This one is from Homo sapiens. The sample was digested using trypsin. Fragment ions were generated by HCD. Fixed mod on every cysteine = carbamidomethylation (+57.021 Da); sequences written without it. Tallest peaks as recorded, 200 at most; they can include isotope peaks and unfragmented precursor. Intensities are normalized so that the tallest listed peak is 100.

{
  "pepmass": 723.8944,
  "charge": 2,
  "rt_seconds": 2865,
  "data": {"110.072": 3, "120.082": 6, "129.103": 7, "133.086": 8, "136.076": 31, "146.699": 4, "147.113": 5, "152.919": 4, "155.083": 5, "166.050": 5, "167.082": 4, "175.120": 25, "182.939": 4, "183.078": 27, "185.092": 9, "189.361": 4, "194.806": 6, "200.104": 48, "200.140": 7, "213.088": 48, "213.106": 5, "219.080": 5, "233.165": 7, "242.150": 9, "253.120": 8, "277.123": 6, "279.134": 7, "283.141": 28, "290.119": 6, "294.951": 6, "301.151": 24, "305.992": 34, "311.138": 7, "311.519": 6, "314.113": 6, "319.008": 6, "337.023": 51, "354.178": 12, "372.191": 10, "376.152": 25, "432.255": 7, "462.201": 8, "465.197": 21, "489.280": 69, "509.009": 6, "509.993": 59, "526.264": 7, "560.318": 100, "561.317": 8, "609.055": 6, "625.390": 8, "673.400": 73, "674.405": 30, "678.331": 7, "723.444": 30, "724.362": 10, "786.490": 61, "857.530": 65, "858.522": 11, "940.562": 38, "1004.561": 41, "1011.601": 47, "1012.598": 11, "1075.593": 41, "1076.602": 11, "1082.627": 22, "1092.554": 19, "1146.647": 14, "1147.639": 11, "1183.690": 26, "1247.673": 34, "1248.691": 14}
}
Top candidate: AQTAAM[Oxidation]ALLAGGLSR, probability 99%
PTMs: oxidation on M6
Calculated monoisotopic mass: 1445.7660 Da
Error: +5.7 ppm
Share of listed intensity explained: 61%
Cleavages seen: 11 of 14
Protein: Lipolysis-stimulated lipoprotein receptor (LSR, Q86X29)
Location: 44-58
Species: Homo sapiens
Measured neutral mass: 1445.774 Da
Residues whose order the peaks leave open: A1-Q2, G12-S14
Assigned peaks: y1 175.120, y4 432.255, y5 489.280, y6 560.318, y7 673.400, y8 786.490, y9 857.530, y10 1004.561, y11 1075.593, y12 1146.647, y13 1247.673, b2 200.104, b3 301.151, b4 372.191, y10-CH4SO 940.562, y11-CH4SO 1011.601, y13-CH4SO 1183.690, b2-NH3 183.078, b3-H2O 283.141, b4-H2O 354.178, b6-CH4SO 526.264, AM[Oxidation] internal 219.080, LAG internal 242.150, AAM[Oxidation] internal 290.119, y6 M+1 561.317, y7 M+1 674.405, y11-CH4SO M+1 1012.598, y11 M+1 1076.602